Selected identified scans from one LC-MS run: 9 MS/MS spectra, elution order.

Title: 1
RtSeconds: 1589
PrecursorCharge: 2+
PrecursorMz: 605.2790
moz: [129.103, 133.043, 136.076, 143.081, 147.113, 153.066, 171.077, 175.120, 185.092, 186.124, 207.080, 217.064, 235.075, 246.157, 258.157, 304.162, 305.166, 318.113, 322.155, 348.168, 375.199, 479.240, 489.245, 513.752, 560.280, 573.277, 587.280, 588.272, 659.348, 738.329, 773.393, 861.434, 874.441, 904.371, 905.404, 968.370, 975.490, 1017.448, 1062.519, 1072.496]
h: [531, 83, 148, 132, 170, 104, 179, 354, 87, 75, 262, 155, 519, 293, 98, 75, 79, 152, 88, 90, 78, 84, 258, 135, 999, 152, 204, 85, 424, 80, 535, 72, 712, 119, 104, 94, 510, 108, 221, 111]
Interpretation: M(ox)STTNVANEAR [0.99]
Error: -1.7 ppm; Protein: Aminopeptidase (101736750, I3VR76); Order not fixed by the main ion series: none
Peak assignments: 560.280 y5 | 874.441 y8 | 773.393 y7 | 235.075 b2 | 975.490 y9 | 659.348 y6 | 175.120 y1 | 246.157 y2 | 207.080 a2 | 489.245 y4 | 1062.519 y10 | 171.077 b2-CH4SO | 217.064 b2-H2O | 318.113 b3-H2O | 479.240 y9-H2O^2 | 375.199 y3

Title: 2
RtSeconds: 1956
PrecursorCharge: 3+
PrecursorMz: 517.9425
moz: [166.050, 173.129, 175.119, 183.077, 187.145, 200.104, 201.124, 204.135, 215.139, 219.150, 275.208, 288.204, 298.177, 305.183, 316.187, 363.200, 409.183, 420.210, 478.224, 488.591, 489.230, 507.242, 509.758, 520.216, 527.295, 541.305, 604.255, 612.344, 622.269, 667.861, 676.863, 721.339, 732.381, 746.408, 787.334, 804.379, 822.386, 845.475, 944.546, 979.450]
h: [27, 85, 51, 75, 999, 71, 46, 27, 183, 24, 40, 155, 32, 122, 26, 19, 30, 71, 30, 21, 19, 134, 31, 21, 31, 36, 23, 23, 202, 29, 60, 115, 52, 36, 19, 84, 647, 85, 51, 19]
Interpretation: AQEAAHVVEDQVKK [0.90]
Error: +0.3 ppm; Order not fixed by the main ion series: A1-Q2, E9-V12
Peak assignments: 845.475 y7 | 183.077 b2-NH3 | 200.104 b2 | 676.863 y12^2 | 732.381 y13-NH3^2 | 944.546 y8 | 275.208 y2 | 541.305 y9^2 | 746.408 y6 | 667.861 y12-H2O^2 | 612.344 y11^2

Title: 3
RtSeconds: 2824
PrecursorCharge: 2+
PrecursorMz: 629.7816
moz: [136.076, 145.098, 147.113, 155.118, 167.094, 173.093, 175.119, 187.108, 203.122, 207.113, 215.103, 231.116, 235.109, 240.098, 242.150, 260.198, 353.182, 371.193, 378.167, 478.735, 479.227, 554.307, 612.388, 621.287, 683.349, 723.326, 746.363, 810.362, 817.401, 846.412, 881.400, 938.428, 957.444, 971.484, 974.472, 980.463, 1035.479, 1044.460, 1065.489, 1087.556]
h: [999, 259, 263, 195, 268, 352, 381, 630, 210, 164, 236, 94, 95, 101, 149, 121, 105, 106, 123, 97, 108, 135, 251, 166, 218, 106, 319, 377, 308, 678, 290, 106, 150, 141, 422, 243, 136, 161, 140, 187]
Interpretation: DVYASC(cam)M(ox)GIAR [0.99]
Error: +0.4 ppm; Order not fixed by the main ion series: D1-V2, C6-A10
Peak assignments: 136.076 immonium Y | 187.108 a2 | 175.119 y1 | 810.362 y7 | 746.363 y7-CH4SO | 817.401 y8-CH4SO | 881.400 y8 | 980.463 y9-CH4SO | 215.103 b2 | 1044.460 y9 | 242.150 int(GIA) | 378.167 b3 | 723.326 y6
Likely interfering peptide: TALQYEELHR, charge 2, m/z 630.32; its peaks: 173.093 b2 | 554.307 y4 | 683.349 y5 | 846.412 y6 | 974.472 y7 | 1087.556 y8

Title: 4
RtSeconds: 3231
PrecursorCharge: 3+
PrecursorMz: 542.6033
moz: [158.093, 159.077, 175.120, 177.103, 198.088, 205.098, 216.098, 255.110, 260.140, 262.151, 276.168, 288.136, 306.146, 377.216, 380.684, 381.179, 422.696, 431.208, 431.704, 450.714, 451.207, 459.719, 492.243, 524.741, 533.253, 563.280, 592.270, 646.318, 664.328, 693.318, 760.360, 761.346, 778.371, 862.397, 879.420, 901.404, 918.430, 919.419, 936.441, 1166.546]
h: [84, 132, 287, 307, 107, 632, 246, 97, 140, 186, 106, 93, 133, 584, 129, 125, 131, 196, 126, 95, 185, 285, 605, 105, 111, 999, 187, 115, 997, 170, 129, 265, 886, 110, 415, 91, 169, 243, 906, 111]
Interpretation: MSIKPQTFTGGTDSR [0.90]
Error: +0.1 ppm; Order not fixed by the main ion series: M1-K4, P5-F8, G10-D13
Peak assignments: 175.120 y1 | 592.270 y6 | 262.151 y2 | 693.318 y7 | 1166.546 y11 | 158.093 y1-NH3

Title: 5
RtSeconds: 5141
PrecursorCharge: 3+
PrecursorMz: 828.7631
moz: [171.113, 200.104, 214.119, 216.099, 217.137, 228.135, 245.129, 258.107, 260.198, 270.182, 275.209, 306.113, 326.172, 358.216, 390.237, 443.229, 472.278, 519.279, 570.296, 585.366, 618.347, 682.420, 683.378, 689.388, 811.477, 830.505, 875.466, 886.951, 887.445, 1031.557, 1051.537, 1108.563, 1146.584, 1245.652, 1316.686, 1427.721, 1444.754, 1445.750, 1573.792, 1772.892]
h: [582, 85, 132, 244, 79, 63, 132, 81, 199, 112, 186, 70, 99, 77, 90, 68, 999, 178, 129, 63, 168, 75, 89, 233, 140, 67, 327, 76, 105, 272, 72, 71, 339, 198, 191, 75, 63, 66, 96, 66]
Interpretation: AVVNTNLAQEQAVDGVWAVEDKK [0.99]
Error: +0.7 ppm; Protein: Putative cuticle protein (BmorCPH3, C0H6F9); Order not fixed by the main ion series: A1-V2, N4-L7, A8-Q9, G15-V16
Peak assignments: 171.113 b2 | 1146.584 y10 | 875.466 y7 | 1031.557 y9 | 216.099 int(NT) | 689.388 y6 | 1245.652 y11 | 1316.686 y12 | 275.209 y2 | 519.279 y4 | 618.347 y5 | 214.119 int(VN) | 270.182 b3 | 887.445 y16^2 13C | 1573.792 y14 | 390.237 y3 | 200.104 int(AQ) | 886.951 y16^2 | 1427.721 y13-NH3 | 443.229 int(NTNL) | 1772.892 y16 | 1445.750 y13 13C | 1444.754 y13 | 228.135 int(NL)

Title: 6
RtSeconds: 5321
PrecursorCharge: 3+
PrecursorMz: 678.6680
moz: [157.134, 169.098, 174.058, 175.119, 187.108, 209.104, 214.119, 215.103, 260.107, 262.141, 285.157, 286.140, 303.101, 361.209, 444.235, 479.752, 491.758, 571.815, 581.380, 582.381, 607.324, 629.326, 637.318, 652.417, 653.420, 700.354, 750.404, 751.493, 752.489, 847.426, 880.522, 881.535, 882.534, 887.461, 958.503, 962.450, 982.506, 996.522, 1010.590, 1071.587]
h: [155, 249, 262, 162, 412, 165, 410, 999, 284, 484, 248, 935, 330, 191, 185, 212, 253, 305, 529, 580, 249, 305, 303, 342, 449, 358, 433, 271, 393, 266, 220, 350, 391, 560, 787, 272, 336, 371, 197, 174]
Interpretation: AAAAAATAAASMIDFPGAHYR [0.90]
Error: +1.6 ppm; Protein: Trifunctional purine biosynthetic protein adenosine-3 (A0A8R1WJ54); Order not fixed by the main ion series: A5-I13, P16-Y20
Peak assignments: 214.119 b3 | 700.354 y6 | 962.450 y8 | 847.426 y7 | 285.157 b4 | 175.119 y1
Likely interfering peptide: VDAIAHLFEVDK, charge 2, m/z 678.86; its peaks: 215.103 b2 | 262.141 y2 | 286.140 b3 | 361.209 y3 | 607.324 b6 | 637.318 y5 | 750.404 y6 | 887.461 y7 | 958.503 y8 | 996.522 b9 | 1071.587 y9

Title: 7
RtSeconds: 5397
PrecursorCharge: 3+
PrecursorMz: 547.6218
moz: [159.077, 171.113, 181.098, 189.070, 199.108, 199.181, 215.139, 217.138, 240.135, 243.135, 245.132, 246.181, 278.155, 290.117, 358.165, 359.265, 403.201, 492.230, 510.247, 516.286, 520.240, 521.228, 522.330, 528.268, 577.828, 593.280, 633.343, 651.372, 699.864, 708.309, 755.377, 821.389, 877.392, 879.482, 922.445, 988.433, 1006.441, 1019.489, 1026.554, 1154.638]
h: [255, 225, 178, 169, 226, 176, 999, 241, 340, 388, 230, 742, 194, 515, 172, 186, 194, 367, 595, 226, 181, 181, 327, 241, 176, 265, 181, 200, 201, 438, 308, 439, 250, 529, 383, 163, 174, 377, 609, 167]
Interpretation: LEDEKFDLEYIVK [0.99]
Error: +5.5 ppm; Protein: Troponin I (692734, Q5FYZ4); Order not fixed by the main ion series: L1-E2, V12-K13
Peak assignments: 215.139 a2 | 246.181 y2 | 1026.554 y8 | 879.482 y7 | 243.135 b2 | 522.330 y4 | 755.377 y12-H2O^2 | 877.392 b7 | 699.864 y11^2 | 651.372 y5 | 359.265 y3 | 633.343 y10-H2O^2 | 520.240 int(DEKF) | 521.228 int(DLEY) | 577.828 y9^2 | 358.165 b3 | 1154.638 y9

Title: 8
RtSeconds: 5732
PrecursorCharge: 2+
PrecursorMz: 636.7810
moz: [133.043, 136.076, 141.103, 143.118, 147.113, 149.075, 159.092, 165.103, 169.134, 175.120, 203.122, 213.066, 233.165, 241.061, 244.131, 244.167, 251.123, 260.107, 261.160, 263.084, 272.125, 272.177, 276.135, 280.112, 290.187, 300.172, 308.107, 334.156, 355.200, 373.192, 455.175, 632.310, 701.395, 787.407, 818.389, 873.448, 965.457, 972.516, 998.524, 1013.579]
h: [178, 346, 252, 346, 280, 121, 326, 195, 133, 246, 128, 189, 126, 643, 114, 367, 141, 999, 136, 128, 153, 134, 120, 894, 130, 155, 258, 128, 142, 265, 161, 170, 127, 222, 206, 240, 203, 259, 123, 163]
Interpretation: C(cam)FFWMQEPK [0.99]
Error: +0.6 ppm; Order not fixed by the main ion series: C1-F2, M5-E7
Peak assignments: 280.112 a2 | 244.167 y2 | 159.092 immonium W | 147.113 y1 | 308.107 b2 | 818.389 y6 | 965.457 y7 | 133.043 a1 | 632.310 y5 | 455.175 b3 | 355.200 y3-H2O

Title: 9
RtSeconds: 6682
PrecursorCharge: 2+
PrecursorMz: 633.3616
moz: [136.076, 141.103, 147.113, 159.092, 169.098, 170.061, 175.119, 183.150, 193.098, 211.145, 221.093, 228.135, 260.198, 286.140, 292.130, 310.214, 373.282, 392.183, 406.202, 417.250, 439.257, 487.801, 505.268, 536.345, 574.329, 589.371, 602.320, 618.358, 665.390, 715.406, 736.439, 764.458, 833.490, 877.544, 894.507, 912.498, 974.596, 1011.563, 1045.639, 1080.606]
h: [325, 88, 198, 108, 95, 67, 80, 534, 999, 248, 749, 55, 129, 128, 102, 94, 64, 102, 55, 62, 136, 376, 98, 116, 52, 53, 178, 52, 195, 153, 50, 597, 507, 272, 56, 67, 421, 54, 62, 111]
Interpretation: GYAPIVEYLLK [0.99]
Error: +1.5 ppm; Order not fixed by the main ion series: G1-Y2
Peak assignments: 193.098 a2 | 221.093 b2 | 764.458 y6 | 183.150 int(PI-CO) | 974.596 y8 | 487.801 y8^2 | 136.076 immonium Y | 877.544 y7 | 211.145 int(PI) | 147.113 y1 | 665.390 y5 | 602.320 int(PIVEY) | 715.406 int(PIVEYL) | 439.257 int(PIVE) | 260.198 y2 | 536.345 y4 | 292.130 b3 | 392.183 int(VEY) | 505.268 int(IVEY) | 169.098 int(AP) | 310.214 int(PIV) | 141.103 int(AP-CO) | 373.282 y3 | 1045.639 y9 | 406.202 int(EYL)

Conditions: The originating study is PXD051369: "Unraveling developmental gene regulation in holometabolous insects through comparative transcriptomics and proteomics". Source organism: Bombyx mori. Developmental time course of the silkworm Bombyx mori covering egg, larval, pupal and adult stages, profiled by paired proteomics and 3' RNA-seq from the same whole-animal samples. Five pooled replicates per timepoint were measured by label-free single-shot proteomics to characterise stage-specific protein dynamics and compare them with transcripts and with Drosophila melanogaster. Sample details: material: whole animal; time: pupa, day 3 post-pupation; stage: pupa. The peptides result from digestion with trypsin. Spectra from Orbitrap Exploris 480, fragmentation method HCD.